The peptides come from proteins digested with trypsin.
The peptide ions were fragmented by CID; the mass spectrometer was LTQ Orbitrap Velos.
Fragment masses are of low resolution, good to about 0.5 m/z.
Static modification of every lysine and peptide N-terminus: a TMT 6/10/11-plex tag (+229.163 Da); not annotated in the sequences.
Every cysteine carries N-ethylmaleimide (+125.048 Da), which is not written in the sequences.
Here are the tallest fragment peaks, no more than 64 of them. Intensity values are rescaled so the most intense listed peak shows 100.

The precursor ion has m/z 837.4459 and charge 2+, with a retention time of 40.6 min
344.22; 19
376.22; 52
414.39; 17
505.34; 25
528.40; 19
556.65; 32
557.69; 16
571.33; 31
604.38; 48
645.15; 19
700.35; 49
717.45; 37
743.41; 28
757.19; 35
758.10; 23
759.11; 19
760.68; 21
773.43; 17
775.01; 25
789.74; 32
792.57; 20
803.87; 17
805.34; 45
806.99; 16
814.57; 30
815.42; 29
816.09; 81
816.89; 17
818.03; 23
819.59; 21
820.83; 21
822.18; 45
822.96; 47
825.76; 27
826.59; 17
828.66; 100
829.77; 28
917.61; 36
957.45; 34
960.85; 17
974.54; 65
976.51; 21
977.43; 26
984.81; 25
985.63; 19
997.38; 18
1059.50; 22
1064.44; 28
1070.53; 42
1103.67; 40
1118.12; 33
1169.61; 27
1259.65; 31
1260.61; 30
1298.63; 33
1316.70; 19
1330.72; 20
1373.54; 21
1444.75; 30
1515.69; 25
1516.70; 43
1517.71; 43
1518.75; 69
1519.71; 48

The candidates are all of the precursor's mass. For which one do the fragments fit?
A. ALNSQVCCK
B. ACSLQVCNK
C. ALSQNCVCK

A
In terms of matched b and y ions, the counts are 10 for A, 3 for B and 8 for C.

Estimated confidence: 0.99
Fragment matches:
376.22	y1 +K
604.38	y2 +C
1059.50	y5 +QVC
1373.54	y8 +LNS
414.39	b2 +AL
528.40	b3 +N
743.41	b5 +SQ
1070.53	b7 +VC
1298.63	b8 +C
814.57	a6 or y3-H2O
828.66	prec-H2O 2+